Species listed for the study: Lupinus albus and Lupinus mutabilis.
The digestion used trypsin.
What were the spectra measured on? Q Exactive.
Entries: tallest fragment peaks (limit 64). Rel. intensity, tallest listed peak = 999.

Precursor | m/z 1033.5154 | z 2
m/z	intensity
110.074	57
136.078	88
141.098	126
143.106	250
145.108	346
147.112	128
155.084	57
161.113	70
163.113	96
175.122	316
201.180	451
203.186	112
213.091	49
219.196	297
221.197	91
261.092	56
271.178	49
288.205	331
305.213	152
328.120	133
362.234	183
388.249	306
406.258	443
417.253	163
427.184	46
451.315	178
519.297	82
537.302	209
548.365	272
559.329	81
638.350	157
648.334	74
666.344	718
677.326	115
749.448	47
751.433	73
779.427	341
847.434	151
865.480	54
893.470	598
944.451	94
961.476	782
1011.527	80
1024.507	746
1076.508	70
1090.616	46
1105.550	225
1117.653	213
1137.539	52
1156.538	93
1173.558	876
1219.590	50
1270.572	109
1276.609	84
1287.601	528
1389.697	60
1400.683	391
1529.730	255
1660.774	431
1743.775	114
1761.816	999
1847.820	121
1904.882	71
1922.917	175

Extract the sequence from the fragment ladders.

The precursor ion (m/z 1033.5154, charge 2+) has a neutral mass of 2065.016 Da.

The y series is read from the C-terminus and starts from water plus a proton (19.018):
y1 175.122: +156.104 = R
y2 288.205: +113.083 = L/I
y3 417.253: +129.048 = E
y5 677.326: +260.073 = a gap that may be E + M (this step gives no order)
y7 847.434: +170.108 = a gap that may be A + V, or G + L/I (this step gives no order)
y8 961.476: +114.042 = N
y9 1076.508: +115.032 = D
y10 1173.558: +97.050 = P
y11 1287.601: +114.043 = N
y12 1400.683: +113.082 = L/I
y13 1529.730: +129.047 = E
y14 1660.774: +131.044 = M
From the final y ion to the full peptide (MH+): 405.25 = T with the terminal +304.21

b series | from N-terminus | start H+ (1.007):
b1 406.258: +405.251 = T with the terminal +304.21
b2 537.302: +131.044 = M
b3 666.344: +129.042 = E
b4 779.427: +113.083 = L/I
b5 893.470: +114.043 = N
b7 1105.550: +212.080 = a gap that may be D + P (this step gives no order)
b8 1219.590: +114.040 = N
b9 1276.609: +57.019 = G
b10 1389.697: +113.088 = L/I

The steps fix (+304.21)-TMELNPDNGL(260.073 Da)ELR, where a mass stands for residues that they leave open. L is written for L/I.

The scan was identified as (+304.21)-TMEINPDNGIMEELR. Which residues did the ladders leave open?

- ME: calculated 260.083, observed 260.073
Its calculated mass is 2065.013 Da, and the precursor gives 2065.016.

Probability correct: 0.99
Assigned peaks: y1 = 175.122, y2 = 288.205, y3 = 417.253, y5 = 677.326, y7 = 847.434, y8 = 961.476, y9 = 1076.508, y10 = 1173.558, y11 = 1287.601, y12 = 1400.683, y13 = 1529.730, y14 = 1660.774, b1 = 406.258, b2 = 537.302, b3 = 666.344, b4 = 779.427, b5 = 893.470, b7 = 1105.550, b8 = 1219.590, b9 = 1276.609, b10 = 1389.697, y2-NH3 = 271.178, y8-NH3 = 944.451, y10-NH3 = 1156.538, y11-NH3 = 1270.572, b2-H2O = 519.297, b3-H2O = 648.334, b13-NH3 = 1761.816, a3 = 638.350, a4 = 751.433, a5 = 865.480, parent-H2O 2+ = 1024.507, internal ME = 261.092, tag ion = 305.213